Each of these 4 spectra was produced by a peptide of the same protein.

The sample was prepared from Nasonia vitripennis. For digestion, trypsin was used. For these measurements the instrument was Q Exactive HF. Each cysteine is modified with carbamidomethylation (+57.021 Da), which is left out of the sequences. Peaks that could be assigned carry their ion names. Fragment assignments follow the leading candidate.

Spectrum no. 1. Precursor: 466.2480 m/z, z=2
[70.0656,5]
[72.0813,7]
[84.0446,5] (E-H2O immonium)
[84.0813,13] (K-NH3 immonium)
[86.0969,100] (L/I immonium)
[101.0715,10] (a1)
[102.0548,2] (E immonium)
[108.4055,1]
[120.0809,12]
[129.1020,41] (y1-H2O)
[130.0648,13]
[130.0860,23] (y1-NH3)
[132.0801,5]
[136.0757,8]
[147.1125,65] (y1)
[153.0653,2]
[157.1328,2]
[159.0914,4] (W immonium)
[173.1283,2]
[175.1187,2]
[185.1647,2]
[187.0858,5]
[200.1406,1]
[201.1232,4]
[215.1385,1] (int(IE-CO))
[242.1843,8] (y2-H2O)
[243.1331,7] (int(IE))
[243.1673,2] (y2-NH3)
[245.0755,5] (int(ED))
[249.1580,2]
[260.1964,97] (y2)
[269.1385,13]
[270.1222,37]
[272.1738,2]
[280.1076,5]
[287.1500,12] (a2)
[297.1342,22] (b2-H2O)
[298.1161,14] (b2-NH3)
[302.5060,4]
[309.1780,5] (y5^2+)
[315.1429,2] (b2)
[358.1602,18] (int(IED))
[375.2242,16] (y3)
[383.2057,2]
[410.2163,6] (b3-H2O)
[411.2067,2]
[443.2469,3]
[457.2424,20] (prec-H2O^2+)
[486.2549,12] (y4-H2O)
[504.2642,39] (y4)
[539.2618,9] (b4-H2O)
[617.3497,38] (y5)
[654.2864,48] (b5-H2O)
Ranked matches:
- QWIEDIK (confidence 0.99)

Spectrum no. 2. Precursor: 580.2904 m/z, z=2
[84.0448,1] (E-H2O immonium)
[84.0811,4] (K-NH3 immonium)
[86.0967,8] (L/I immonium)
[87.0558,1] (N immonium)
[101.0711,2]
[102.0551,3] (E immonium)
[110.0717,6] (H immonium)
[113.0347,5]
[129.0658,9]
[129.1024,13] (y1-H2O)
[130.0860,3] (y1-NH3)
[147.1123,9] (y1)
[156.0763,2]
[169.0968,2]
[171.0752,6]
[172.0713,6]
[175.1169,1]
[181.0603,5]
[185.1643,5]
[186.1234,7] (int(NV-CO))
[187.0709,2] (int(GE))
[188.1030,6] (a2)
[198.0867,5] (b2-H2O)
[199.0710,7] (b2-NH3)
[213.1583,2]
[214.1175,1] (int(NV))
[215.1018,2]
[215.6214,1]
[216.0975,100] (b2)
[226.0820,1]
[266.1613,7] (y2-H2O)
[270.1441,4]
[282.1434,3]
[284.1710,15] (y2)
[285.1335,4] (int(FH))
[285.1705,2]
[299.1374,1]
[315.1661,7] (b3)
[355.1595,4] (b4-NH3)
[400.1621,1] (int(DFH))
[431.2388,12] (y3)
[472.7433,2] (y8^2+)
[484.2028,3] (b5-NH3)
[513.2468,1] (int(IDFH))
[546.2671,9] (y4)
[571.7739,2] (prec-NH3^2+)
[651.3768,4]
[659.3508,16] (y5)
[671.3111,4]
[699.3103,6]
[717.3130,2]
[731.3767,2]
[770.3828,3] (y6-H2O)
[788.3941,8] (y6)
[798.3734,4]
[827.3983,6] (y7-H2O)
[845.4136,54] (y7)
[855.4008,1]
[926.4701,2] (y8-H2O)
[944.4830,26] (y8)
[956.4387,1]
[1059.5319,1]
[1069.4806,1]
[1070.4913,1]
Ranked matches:
- TNVGEIDFHK (confidence 0.99)

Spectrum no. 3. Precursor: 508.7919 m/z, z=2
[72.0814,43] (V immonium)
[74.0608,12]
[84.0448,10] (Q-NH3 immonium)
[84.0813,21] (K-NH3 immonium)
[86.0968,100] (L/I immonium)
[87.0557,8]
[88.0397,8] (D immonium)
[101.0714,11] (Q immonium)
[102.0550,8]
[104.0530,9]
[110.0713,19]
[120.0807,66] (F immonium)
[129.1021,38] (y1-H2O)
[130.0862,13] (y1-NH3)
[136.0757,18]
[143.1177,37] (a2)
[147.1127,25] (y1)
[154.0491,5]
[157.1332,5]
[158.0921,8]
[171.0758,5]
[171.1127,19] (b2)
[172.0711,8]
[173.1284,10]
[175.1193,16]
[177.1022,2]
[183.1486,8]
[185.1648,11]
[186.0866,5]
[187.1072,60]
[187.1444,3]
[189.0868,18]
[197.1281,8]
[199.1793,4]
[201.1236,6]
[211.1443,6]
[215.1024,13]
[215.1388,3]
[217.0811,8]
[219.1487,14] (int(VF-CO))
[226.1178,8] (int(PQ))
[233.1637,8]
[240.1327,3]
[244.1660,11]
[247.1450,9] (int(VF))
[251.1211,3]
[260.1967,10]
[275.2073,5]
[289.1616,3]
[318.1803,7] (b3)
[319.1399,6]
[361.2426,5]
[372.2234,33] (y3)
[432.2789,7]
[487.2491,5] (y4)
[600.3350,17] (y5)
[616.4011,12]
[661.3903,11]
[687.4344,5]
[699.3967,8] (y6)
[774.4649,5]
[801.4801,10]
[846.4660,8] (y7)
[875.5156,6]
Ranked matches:
- AVFVIDPQK (confidence 0.99)

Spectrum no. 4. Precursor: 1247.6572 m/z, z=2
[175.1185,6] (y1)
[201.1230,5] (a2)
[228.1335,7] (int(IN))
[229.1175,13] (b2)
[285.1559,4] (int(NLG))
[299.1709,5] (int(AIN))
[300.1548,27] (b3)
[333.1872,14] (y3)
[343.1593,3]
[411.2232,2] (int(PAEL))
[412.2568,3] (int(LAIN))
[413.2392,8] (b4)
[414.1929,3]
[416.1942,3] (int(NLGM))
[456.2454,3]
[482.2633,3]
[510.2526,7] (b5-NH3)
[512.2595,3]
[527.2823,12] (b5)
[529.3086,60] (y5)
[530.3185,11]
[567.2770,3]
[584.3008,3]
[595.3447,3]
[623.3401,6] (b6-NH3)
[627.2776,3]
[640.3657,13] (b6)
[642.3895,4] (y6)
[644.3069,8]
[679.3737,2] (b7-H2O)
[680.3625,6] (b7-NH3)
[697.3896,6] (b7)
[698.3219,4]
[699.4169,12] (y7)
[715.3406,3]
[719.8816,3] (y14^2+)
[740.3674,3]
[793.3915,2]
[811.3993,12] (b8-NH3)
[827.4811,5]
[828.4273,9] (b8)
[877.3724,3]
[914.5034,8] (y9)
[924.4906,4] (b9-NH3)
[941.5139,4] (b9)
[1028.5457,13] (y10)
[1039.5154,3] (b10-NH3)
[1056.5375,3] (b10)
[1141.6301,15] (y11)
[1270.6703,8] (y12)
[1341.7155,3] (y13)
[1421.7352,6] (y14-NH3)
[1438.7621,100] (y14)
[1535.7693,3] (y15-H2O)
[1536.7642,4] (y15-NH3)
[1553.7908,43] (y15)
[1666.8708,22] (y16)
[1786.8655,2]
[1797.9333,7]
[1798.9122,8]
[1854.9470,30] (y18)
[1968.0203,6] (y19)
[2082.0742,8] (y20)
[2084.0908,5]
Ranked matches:
- DLAINLGMLDPAELNSQGLPVSAR (confidence 0.99)

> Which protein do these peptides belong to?
1-Cys peroxiredoxin (100117827, A0A7M7H1T5).

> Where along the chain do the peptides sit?
TNVGEIDFHK (15-24), QWIEDIK (78-84), DLAINLGMLDPAELNSQGLPVSAR (105-128), AVFVIDPQK (129-137).

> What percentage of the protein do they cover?
The peptides cover 50 of the 223 residues, i.e. 22%.